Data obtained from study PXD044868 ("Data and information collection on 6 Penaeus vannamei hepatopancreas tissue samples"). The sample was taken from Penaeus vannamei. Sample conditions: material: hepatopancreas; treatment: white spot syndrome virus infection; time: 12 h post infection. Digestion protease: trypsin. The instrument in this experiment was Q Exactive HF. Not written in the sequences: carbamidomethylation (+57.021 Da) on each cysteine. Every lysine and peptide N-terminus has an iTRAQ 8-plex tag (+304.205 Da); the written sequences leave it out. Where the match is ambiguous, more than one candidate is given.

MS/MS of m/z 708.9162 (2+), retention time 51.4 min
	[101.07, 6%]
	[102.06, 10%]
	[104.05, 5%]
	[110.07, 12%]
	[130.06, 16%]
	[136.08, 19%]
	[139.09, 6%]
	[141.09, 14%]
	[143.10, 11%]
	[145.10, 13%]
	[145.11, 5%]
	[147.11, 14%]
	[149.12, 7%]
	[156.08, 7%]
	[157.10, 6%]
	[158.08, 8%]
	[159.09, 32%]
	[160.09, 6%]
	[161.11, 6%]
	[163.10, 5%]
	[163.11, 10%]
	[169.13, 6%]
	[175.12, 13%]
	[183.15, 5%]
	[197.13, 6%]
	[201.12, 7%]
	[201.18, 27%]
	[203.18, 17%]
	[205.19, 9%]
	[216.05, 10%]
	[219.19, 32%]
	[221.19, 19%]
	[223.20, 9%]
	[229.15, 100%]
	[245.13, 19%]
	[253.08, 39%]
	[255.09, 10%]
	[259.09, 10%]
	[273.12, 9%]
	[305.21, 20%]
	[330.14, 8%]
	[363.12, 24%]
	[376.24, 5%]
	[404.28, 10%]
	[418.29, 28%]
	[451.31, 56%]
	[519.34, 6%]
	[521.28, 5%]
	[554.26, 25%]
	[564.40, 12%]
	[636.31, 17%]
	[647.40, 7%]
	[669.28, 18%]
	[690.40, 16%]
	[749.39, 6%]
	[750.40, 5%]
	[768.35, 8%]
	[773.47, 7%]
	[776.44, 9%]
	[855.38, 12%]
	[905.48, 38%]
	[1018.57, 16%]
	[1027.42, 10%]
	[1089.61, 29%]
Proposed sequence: ITQEEIAVPL, probability 99%
PTMs: only the fixed ones
Chemical formula: C57[13C]7H109N14[15N]O20
Error: -0.0 ppm
Matched intensity: 26%
Bonds covered: 8 of 9
Protein: Putative rho GTPase-activating protein 44-like isoform X4 (C7M84_003928, A0A3R7PN91)
Taxon: Penaeus vannamei
Precursor neutral mass: 1415.818 Da
Specificity: one end was not made by the enzyme
Order taken from the database: P9-L10
Fragment assignments:
imm. Q 101.07
imm. E 102.06
y(2) 229.15
b(1) 418.29
b(2) 519.34
b(3) 647.40
b(4) 776.44
b(5) 905.48
b(6) 1018.57
b(7) 1089.61